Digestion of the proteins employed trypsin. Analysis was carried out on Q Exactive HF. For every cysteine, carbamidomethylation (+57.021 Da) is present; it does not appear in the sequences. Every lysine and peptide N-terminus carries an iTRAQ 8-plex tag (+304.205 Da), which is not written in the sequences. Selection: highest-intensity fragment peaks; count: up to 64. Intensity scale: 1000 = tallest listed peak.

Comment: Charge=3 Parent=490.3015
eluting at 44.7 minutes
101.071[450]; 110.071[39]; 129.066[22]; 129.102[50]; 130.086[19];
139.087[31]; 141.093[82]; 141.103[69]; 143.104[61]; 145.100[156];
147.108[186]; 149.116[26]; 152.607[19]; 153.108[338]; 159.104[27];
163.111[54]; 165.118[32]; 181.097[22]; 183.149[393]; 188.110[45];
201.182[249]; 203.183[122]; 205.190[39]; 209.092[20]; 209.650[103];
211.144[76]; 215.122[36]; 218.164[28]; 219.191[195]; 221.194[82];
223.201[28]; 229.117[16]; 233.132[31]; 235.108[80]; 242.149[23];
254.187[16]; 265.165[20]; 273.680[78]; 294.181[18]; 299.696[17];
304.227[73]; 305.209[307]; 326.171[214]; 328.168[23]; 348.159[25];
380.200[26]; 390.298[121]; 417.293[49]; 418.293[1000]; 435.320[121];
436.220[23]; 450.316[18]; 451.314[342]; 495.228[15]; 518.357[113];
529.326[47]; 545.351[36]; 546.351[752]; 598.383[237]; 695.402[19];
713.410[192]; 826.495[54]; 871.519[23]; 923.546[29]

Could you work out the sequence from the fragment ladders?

From precursor m/z 490.3015 and charge 3+, the neutral mass comes to 1467.883 Da.

y ladder, starting at 19.018 for water plus a proton, read from the C-terminus:
y1 451.314: +432.296 = K(+304.21)
y2 598.383: +147.069 = F
y3 713.410: +115.027 = D
y4 826.495: +113.085 = L/I
y5 923.546: +97.051 = P
Remaining mass between the last y ion and MH+: 545.34 = tentatively L/I + Q, after taking off the terminal +304.21, order unknown

b series, read from the N-terminus, beginning at a proton (1.007):
b1 418.293: +417.286 = L/I with the terminal +304.21
b2 546.351: +128.058 = Q
b? 871.519: +325.168 = residues left unassigned
MH+ minus water minus the last b ion: 579.36 = tentatively F + K(+304.21), order unknown

Peptide: LQPLDFK | calculated mass: 1467.891 Da. These steps cannot tell L from I.

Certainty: 0.99
Annotated peaks: 101.07 (imm. Q), 183.15 (internal PL-28), 211.14 (internal PL), 229.12 (internal LD), 299.70 (y2^2), 305.21 (whole tag), 326.17 (internal PLD), 390.30 (a1), 418.29 (b1), 451.31 (y1), 518.36 (a2), 529.33 (b2-17), 546.35 (b2), 598.38 (y2), 695.40 (y3-18), 713.41 (y3), 826.50 (y4), 871.52 (b5), 923.55 (y5)